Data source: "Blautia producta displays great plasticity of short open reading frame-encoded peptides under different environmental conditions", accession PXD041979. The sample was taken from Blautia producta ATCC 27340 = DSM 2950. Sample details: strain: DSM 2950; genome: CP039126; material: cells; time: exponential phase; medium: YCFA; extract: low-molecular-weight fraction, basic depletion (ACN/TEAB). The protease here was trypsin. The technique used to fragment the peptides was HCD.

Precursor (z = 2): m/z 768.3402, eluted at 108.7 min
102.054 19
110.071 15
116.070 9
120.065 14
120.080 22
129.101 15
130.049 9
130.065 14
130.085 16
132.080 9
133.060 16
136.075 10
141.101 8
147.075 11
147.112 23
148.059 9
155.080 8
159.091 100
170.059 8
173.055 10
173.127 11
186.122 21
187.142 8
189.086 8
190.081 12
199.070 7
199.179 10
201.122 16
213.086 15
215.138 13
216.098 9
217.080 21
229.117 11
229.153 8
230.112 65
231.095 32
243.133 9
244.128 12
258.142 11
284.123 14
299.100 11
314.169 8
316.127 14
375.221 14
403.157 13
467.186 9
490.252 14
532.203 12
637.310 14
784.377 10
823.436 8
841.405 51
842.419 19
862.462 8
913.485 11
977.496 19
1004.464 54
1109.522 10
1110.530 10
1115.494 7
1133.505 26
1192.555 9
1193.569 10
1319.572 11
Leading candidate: TDWEYGFFDVEK - 99%
Elemental formula: C73H94N14O23
Source protein: Phage tail protein (GXM18_27470, A0ABX6JFA8)
Species: Blautia producta
Measured neutral mass: 1534.666 Da
Order not fixed by the main ion series: T1-D2, V10-E11
Assignments: 159.09 is Imm-W | 1004.46 is y8 | 841.41 is y7 | 1133.51 is y9 | 147.11 is y1 | 120.08 is Imm-F | 217.08 is b2 | 102.05 is Imm-E | 130.09 is y1-NH3 | 201.12 is internal-VE-CO | 129.10 is y1-H2O | 316.13 is internal-WE | 490.25 is y4 | 375.22 is y3 | 637.31 is y5 | 403.16 is b3 | 532.20 is b4 | 229.12 is internal-VE | 258.14 is y2-H2O | 1319.57 is y10 | 784.38 is y6 | 136.08 is Imm-Y | 467.19 is internal-GFFD | 189.09 is a2 | 1115.49 is y9-H2O | 199.07 is b2-H2O